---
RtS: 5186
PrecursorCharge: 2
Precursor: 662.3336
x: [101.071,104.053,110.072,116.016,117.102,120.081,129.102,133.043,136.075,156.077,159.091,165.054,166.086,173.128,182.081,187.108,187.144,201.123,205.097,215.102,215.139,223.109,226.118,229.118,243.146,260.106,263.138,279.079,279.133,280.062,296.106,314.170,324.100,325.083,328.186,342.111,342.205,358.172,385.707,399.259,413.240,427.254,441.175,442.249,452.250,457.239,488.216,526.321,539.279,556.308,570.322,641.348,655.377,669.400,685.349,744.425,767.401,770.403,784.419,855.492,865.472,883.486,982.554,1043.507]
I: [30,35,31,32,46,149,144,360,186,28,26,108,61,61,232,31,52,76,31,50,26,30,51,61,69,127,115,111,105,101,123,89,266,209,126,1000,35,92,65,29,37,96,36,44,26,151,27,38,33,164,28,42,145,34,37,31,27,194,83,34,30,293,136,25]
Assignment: NKDVVVDLVC(cam)Y
How sure: confident
Other candidates: n/a
PTMs: carbamidomethylation on C10 | Calculated monoisotopic mass: 1322.6540 Da | Matched intensity: 67% | Backbone bonds with an ion: 9 of 10 | Species: Homo sapiens | Residues the ladder does not order: N1-K2
Annotated peaks:
* 133.04 = immonium C(cam)
* 136.08 = immonium Y
* 182.08 = y1
* 187.11 = internal DV-CO
* 201.12 = internal DL-CO
* 215.10 = internal DV
* 226.12 = b2-NH3
* 229.12 = internal DL
* 243.15 = b2
* 260.11 = internal VC(cam)
* 314.17 = internal DVV
* 324.10 = y2-H2O
* 328.19 = internal VDL
* 342.11 = y2
* 358.17 = b3
* 385.71 = b7^2
* 413.24 = internal DVVV
* 427.25 = internal VVDL
* 441.18 = y3
* 442.25 = b8^2
* 457.24 = b4
* 488.22 = internal DLVC(cam)
* 539.28 = b5-NH3
* 556.31 = b5
* 655.38 = b6
* 770.40 = b7
* 855.49 = a8
* 865.47 = b8-H2O
* 883.49 = b8
* 982.55 = b9

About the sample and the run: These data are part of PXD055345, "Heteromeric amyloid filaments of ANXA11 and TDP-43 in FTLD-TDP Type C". Organism: Homo sapiens. Sarkosyl-insoluble filaments were extracted from cortex of individuals with FTLD-TDP Type C and analysed by chymotryptic peptide mass spectrometry. The aim was to identify the proteins that make up the filaments, including ANXA11 together with TDP-43. Runs are STAGE-tip peptide fractions from two individuals. Recorded for this sample: material: prefrontal cortex, sarkosyl-insoluble filament extract; clinical group: FTLD-TDP type C; extract: sarkosyl-insoluble, chymotrypsin digest; fraction: 2. Enzyme: chymotrypsin. Run on Q Exactive Plus, fragmented with HCD.